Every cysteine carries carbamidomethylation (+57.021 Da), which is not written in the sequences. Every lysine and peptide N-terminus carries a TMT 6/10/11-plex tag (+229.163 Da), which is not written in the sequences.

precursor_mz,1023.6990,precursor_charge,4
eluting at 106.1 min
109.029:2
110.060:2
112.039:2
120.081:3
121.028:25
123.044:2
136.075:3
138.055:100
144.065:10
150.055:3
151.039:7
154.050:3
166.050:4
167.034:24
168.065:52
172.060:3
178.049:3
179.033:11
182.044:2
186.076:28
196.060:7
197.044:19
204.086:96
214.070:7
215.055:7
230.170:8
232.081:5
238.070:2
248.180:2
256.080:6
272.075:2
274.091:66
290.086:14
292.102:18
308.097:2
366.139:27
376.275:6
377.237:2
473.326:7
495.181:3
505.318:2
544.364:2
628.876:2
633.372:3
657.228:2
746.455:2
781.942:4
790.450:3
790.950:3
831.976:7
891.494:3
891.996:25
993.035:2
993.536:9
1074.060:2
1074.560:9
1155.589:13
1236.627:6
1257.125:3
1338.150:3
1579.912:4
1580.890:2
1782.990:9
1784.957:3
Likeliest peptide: FN(+2511.86)LTEIQEK
How sure: 0.90
Lower-ranked matches: nothing close
Modified residues: an N-glycan of composition HexNAc4Hex5NeuAc2NeuGc1 on N2 | Formula: C161[13C]8H273N21[15N]2O91 | Calculated monoisotopic mass: 4090.7651 Da | Bond coverage: 5 of 8 | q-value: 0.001
Peak identities:
109.029:2 (?)
110.060:2 (?)
112.039:2 (?)
120.081:3 (Imm-F)
121.028:25 (?)
123.044:2 (?)
136.075:3 (?)
138.055:100 (oxonium HexNAc fragment)
144.065:10 (oxonium HexNAc fragment)
150.055:3 (?)
151.039:7 (?)
154.050:3 (?)
166.050:4 (?)
167.034:24 (?)
168.065:52 (oxonium HexNAc-2H2O)
172.060:3 (?)
178.049:3 (?)
179.033:11 (?)
182.044:2 (?)
186.076:28 (oxonium HexNAc-H2O)
196.060:7 (?)
197.044:19 (?)
204.086:96 (oxonium HexNAc)
214.070:7 (?)
215.055:7 (?)
230.170:8 (tag ion)
232.081:5 (?)
238.070:2 (?)
248.180:2 (?)
256.080:6 (?)
272.075:2 (?)
274.091:66 (oxonium NeuAc-H2O)
290.086:14 (oxonium NeuGc-H2O)
292.102:18 (oxonium NeuAc)
308.097:2 (oxonium NeuGc)
366.139:27 (oxonium HexHexNAc)
376.275:6 (y1)
377.237:2 (b1)
473.326:7 (?)
495.181:3 (?)
505.318:2 (y2)
544.364:2 (?)
628.876:2 (?)
633.372:3 (y3)
657.228:2 (oxonium HexHexNAcNeuAc)
746.455:2 (y4)
781.942:4 (?)
790.450:3 (Y0 2+)
790.950:3 (Y0 2+ isotope)
831.976:7 (?)
891.494:3 (?)
891.996:25 (Y1 2+)
993.035:2 (?)
993.536:9 (Y2 2+)
1074.060:2 (?)
1074.560:9 (Y3 2+)
1155.589:13 (Y4 2+)
1236.627:6 (Y5 2+)
1257.125:3 (?)
1338.150:3 (?)
1579.912:4 (Y0)
1580.890:2 (?)
1782.990:9 (Y1)
1784.957:3 (?)

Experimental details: Species sampled: Bos taurus. The study asks how the plasma proteome of dairy cows changes during the transition from late pregnancy to early lactation, and whether it differs between over-conditioned (high body condition score) and normal cows. Plasma from 5 cows per group at days -49, +7 and +21 relative to calving was measured by TMT 10plex quantitative proteomics, with a pooled internal standard in each plex. The sample: strain: Holstein; material: blood plasma. Proteins were subjected to digestion with trypsin. Tandem mass spectra were obtained on Q Exactive Plus.